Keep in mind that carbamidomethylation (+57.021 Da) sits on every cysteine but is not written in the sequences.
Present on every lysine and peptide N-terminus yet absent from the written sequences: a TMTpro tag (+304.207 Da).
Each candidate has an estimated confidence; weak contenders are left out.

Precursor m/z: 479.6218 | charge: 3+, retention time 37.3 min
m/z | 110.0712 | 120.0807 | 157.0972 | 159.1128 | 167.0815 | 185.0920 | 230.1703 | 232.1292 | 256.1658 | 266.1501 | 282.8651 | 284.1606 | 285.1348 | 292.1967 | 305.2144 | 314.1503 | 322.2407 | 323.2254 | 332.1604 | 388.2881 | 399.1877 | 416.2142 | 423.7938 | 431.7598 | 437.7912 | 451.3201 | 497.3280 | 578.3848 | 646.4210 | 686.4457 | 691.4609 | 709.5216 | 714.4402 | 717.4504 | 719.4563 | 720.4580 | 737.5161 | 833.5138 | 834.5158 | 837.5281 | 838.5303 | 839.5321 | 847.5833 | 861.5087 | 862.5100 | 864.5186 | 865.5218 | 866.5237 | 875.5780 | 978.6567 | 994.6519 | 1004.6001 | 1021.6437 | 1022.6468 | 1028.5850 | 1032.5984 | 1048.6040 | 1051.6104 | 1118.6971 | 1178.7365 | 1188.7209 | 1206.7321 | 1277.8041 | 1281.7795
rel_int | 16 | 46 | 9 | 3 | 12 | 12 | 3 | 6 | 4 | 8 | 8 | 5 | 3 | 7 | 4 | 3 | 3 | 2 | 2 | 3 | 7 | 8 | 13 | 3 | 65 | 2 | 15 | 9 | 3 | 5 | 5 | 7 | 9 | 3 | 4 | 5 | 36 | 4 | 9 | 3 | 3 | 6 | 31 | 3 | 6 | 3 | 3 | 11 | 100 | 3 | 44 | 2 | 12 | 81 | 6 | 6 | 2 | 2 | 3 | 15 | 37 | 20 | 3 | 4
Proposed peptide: KHFPSVN 95%
Modified residues: only the fixed ones
Formula: C54[13C]14H107N13[15N]4O16
Theoretical neutral mass: 1435.8433 Da
Mass error: +0.2 ppm
Matched intensity: 29%
Protein: V-type proton ATPase catalytic subunit A (Atp6v1a, A0A1W2Q641)
Taxon: Rattus norvegicus
Fragment annotation: 110.0712 -> immonium H; 120.0807 -> immonium F; 232.1292 -> y2; 266.1501 -> int. PSV-H2O; 284.1606 -> int. PSV; 305.2144 -> cleaved tag; 314.1503 -> int. FPS-H2O; 332.1604 -> int. FPS; 399.1877 -> y4-NH3; 416.2142 -> y4; 437.7912 -> b2²⁺; 709.5216 -> a1; 737.5161 -> b1; 1021.6437 -> b3; 1118.6971 -> b4

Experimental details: The origin of the sample is Rattus norvegicus. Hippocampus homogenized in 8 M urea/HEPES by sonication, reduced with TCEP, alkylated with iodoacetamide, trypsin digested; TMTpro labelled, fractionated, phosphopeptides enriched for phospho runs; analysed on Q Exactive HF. Recorded for this sample: material: hippocampus; time: young adult (8 weeks old at start); tmt mix: ethanol gavage and water gavage rats; fraction: 14. Protein digestion was performed with trypsin. Spectra were acquired on Q Exactive HF.